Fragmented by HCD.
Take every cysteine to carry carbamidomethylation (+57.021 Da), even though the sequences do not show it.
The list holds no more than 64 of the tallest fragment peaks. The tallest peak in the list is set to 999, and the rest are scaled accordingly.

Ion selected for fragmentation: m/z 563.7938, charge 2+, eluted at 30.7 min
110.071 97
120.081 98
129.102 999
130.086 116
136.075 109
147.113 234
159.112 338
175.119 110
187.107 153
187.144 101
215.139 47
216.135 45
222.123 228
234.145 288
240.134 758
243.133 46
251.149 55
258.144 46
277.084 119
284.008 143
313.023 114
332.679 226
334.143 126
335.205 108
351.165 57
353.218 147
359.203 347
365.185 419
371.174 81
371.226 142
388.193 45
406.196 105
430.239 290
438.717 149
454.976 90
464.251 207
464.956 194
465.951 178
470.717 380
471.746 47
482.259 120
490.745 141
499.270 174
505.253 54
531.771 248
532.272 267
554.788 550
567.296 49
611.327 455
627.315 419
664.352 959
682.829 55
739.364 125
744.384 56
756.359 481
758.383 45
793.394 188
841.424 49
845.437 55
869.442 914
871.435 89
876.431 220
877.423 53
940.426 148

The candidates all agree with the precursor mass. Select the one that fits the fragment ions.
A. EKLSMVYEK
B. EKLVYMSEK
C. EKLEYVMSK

Choice C, EKLEYVMSK.

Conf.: high
Explained peaks: 129.10 = y1-H2O | 130.09 = y1-NH3 | 136.08 = immonium Y | 147.11 = y1 | 215.14 = internal LE-CO | 216.14 = y2-H2O | 234.15 = y2 | 240.13 = b2-H2O | 243.13 = internal LE | 258.14 = b2 | 353.22 = b3-H2O | 365.19 = y3 | 371.23 = b3 | 406.20 = internal LEY | 464.25 = y4 | 482.26 = b4-H2O | 490.75 = b8²⁺ | 499.27 = y8²⁺ | 554.79 = p-H2O²⁺ | 627.32 = y5 | 744.38 = b6-H2O | 756.36 = y6 | 869.44 = y7
Apparently also in the isolation window: SVM[Oxidation]EPHAPSR/2 at m/z 563.77, with 175.12 = y1 | 187.11 = b2 | 334.14 = b3 | 359.20 = y3 | 430.24 = y4 | 567.30 = y5 | 664.35 = y6 | 793.39 = y7 | 940.43 = y8